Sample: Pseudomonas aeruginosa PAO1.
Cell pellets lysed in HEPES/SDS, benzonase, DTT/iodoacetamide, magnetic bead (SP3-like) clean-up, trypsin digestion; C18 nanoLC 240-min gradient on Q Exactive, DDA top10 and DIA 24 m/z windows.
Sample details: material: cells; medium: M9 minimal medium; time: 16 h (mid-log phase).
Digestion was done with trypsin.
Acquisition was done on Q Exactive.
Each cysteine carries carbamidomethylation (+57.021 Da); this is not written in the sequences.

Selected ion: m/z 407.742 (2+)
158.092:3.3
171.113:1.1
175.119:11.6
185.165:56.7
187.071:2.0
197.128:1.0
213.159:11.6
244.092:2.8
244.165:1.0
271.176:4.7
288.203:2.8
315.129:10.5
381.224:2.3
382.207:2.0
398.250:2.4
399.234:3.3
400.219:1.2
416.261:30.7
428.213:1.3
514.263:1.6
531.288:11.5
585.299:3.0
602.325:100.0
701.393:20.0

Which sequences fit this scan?
LVADQIR
Match probability: 0.98

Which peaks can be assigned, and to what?
y5+ at 602.325; a2+ at 185.165; y3+ at 416.261; y6+ at 701.393; b2+ at 213.159; y1+ at 175.119; y4+ at 531.288; int(ADQ) at 315.129; y2-NH3+ at 271.176; y1-NH3+ at 158.092; y5-NH3+ at 585.299; y2+ at 288.203; int(DQ) at 244.092; y3-H2O+ at 398.250; int(AD) at 187.071; y4-NH3+ at 514.263; int(ADQI) at 428.213; int(VA) at 171.113